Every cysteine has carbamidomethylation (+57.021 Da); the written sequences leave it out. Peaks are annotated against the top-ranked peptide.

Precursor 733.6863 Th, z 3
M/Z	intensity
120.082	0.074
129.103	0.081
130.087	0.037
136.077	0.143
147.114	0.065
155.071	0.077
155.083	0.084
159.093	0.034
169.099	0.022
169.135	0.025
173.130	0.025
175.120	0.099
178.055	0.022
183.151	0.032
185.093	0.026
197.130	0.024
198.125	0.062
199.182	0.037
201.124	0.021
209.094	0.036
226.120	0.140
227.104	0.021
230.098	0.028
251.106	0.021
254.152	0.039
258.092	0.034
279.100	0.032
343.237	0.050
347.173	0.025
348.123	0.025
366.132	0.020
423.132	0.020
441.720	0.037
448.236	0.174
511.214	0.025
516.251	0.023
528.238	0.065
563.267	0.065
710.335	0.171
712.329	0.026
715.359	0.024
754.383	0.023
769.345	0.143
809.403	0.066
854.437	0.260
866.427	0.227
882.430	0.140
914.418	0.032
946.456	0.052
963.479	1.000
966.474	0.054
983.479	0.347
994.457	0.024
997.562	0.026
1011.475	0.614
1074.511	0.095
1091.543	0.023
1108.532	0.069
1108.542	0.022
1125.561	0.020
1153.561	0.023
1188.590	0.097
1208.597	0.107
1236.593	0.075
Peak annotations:
* 175.120 = y1
* 448.236 = y3
* 563.267 = y4
* 710.335 = y5
* 809.403 = y6
* 866.427 = y7
* 963.479 = y8
* 1091.543 = y9
* 1188.590 = y10
* 258.092 = b2
* 528.238 = b4
* 712.329 = b6
* 769.345 = b7
* 882.430 = b8
* 441.720 = b8++
* 1011.475 = b9
* 1108.532 = b10
* 1236.593 = b11
* 946.456 = y8-NH3
* 1074.511 = y9-NH3
* 511.214 = b4-NH3
* 994.457 = b9-NH3
* 230.098 = a2
* 854.437 = a8
* 983.479 = a9
* 1208.597 = a11
* 155.083 = int. PG
* 185.093 = int. PS
* 198.125 = int. PQ-CO
* 209.094 = int. EP-H2O
* 226.120 = int. PQ
* 227.104 = int. EP
* 254.152 = int. PGV
* 516.251 = int. PGVFD
* 120.082 = immonium F
Peptide: PCNRPSGLEPQPGVFDCLR - 0.99
Mods: only the fixed ones | Monoisotopic mass: 2198.0361 Da | Intensity explained: 81% | Bonds covered: 14 of 18 | From protein: Tyrosine-protein kinase ZAP-70 (ZAP70, P43403) | Protein positions: 101-119 | Organism: Homo sapiens | Observed mass: 2198.037 Da

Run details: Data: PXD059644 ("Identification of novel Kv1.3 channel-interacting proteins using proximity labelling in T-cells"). Species of origin: Homo sapiens. Sample details: strain: Jurkat clone E6-1; material: cells; medium: RPMI-1640 with 10% FBS. The proteins had been digested by trypsin. These spectra were measured on Q Exactive. Peaks come from MaxQuant's processed lists, in which most multiply charged fragments are given as 1+.